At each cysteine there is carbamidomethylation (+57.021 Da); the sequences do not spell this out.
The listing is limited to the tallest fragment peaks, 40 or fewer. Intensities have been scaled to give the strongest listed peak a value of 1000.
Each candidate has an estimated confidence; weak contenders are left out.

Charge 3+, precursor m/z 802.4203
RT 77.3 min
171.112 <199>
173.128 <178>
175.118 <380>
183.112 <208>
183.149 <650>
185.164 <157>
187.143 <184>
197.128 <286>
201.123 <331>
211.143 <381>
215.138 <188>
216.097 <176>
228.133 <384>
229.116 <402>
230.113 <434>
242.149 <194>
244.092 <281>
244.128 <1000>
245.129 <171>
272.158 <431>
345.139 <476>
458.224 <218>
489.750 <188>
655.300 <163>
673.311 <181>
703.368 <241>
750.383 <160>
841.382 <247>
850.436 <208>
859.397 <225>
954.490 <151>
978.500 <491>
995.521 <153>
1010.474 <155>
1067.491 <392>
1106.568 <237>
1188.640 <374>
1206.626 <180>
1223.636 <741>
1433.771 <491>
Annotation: 1223.636: y11 | 1433.771: y13 | 230.113: b2 | 345.139: b3 | 458.224: b4 | 673.311: b6 | 859.397: b7 | 228.133: y2-H2O | 229.116: y2-NH3 | 655.300: b6-H2O | 841.382: b7-H2O
Interpretation: TQDISQWLPLPGDRPVQLDQV
Estimated confidence: probable
Modifications: none; Molecular formula: C107H169N29O34; Precursor error: +0.2 ppm; Matched intensity: 32%; Bonds covered: 7 of 20; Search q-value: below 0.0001; Order taken from the database: T1-Q2, S5-Q6, P9-L10, P11-V21

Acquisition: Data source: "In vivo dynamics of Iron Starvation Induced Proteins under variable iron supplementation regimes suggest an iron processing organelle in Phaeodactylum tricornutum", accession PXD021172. Taxonomy: Phaeodactylum tricornutum. Sample conditions: material: cells. Protease: trypsin. Instrument for these spectra: Q Exactive Plus.